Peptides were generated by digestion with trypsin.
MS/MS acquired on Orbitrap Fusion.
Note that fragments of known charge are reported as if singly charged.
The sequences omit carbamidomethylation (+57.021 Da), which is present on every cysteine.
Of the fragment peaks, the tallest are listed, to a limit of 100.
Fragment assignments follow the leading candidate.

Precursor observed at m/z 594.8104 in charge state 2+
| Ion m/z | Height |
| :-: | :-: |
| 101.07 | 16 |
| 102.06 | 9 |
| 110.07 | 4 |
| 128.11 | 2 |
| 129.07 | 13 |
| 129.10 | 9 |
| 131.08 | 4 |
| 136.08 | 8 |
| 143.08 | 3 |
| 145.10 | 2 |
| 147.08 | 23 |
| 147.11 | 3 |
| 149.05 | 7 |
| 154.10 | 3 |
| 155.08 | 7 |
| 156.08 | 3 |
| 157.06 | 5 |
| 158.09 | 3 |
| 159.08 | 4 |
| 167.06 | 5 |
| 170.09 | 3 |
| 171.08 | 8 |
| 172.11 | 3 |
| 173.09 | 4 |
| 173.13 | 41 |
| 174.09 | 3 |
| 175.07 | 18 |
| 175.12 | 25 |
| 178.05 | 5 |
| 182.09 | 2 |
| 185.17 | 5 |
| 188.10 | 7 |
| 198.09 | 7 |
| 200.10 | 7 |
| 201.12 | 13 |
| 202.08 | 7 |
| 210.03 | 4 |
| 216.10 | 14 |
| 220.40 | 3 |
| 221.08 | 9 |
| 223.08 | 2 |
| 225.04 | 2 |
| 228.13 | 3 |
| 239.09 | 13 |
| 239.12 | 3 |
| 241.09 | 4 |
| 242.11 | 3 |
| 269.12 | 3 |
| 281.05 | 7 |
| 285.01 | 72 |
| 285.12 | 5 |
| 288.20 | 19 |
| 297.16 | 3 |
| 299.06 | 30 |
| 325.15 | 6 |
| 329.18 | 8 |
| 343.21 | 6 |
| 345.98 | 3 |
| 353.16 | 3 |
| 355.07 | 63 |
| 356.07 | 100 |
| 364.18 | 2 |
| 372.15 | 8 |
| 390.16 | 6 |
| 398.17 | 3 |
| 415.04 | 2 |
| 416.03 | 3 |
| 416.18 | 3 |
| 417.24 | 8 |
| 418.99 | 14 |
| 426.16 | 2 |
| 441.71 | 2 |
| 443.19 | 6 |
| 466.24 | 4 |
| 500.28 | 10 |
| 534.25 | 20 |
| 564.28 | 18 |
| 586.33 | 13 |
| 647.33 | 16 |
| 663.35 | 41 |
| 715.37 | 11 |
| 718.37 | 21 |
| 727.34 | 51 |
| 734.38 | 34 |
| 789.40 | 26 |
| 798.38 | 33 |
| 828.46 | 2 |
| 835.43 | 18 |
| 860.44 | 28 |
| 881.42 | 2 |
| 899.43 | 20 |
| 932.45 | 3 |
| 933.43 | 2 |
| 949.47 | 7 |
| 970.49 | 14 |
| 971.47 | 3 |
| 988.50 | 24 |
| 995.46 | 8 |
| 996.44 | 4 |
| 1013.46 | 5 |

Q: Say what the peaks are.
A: y(1) +R (175.12), y(4) +CQA (534.25), y(5) +I (647.33), y(6) +A (718.37), y(7) +A (789.40), y(8) +A (860.44), y(9) +Q (988.50), b(2) +TV (201.12), b(3) +Q (329.18), y(1)-NH3 (158.09), y(9)-NH3 (971.47), b(8)-NH3 (798.38), a(2) (173.13), imm. Q (101.07)

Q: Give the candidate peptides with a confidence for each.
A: TVQAAAICQAR
Confidence: 99%

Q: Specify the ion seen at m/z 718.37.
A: Ion: y(6). m/z: 718.37. Corresponds to the last 6 residues (AICQAR), charge 1+.

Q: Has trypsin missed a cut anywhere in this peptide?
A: It has none.